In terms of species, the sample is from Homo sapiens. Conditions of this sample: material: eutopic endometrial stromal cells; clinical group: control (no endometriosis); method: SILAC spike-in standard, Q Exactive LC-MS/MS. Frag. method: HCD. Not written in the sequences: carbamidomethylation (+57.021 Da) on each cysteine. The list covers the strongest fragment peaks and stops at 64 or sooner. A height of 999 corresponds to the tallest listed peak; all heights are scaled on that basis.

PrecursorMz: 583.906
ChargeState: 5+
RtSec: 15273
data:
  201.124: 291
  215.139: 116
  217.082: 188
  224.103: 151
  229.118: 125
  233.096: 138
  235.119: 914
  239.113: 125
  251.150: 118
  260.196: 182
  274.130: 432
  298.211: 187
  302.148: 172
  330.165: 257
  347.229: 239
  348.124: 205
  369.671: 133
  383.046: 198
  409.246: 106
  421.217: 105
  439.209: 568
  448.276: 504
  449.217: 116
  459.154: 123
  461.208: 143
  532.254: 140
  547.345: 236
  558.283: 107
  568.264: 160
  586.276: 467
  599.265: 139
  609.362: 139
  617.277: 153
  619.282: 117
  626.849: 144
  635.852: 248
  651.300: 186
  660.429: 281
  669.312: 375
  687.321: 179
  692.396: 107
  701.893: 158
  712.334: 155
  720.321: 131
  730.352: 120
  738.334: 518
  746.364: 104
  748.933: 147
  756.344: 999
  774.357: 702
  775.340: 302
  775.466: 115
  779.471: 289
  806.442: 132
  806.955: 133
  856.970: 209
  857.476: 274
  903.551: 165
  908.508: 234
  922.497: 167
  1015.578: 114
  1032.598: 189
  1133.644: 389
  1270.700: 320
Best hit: HPGFFTSIGQMTDLIHTEKDLVTSLK, 0.99
Mods: none | Elemental formula: C131H207N33O40S | Backbone bonds with an ion: 19 of 25 | Observed mass: 2914.494 Da | Order taken from the database: H1-P2, G3-F4, I8-Q10, K19-D20, L25-K26
Explained peaks: {"201.124": "SI internal", "217.082": "TD internal", "229.118": "DL internal", "233.096": "MT internal", "235.119": "b2", "239.113": "HT internal", "251.150": "IH internal", "260.196": "y2", "274.130": "b3-H2O", "302.148": "PGF internal", "330.165": "TDL internal", "347.229": "y3", "348.124": "MTD internal", "439.209": "b4", "448.276": "y4", "449.217": "PGFF internal", "461.208": "MTDL internal", "547.345": "y5", "558.283": "a5", "568.264": "b5-H2O", "586.276": "b5", "626.849": "y11-H2O++", "635.852": "y11++", "660.429": "y6", "669.312": "b6-H2O", "687.321": "b6", "692.396": "y12++", "746.364": "a7", "748.933": "y13++", "756.344": "b7-H2O", "774.357": "b7", "806.442": "y14++", "856.970": "y15++", "857.476": "y15++ isotope", "903.551": "y8", "922.497": "y16++", "1015.578": "y9-NH3", "1032.598": "y9", "1133.644": "y10", "1270.700": "y11"}